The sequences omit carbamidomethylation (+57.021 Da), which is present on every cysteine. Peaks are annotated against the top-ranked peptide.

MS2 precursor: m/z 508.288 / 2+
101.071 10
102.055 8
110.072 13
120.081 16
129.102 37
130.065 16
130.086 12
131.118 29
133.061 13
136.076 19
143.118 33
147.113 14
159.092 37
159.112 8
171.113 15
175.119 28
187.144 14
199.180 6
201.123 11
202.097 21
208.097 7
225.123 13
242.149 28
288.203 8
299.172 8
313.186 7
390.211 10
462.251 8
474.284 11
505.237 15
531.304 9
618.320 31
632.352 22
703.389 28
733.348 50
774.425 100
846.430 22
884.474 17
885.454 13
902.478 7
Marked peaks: 175.119 (y1 +R) | 462.251 (y3 +TW) | 632.352 (y5 +GI) | 703.389 (y6 +A) | 774.425 (y7 +A) | 902.478 (y8 +Q) | 242.149 (b2 +LQ) | 313.186 (b3 +A) | 884.474 (y8-H2O) | 885.454 (y8-NH3) | 225.123 (b2-NH3) | 101.071 (immonium Q) | 159.092 (immonium W)
Peptide matches:
1) LQAAGITWR [almost certain, 99%]
PTMs: none; Chemical formula: C46H74N14O12; Explained intensity: 41%; Cleavages seen: 6 of 8; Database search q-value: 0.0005; Observed mass: 1014.561 Da; Order taken from the database: G5-I6, T7-W8

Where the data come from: The digest was prepared with trypsin. Fragment m/z values are singly charged equivalents where a charge could be assigned, and as recorded otherwise.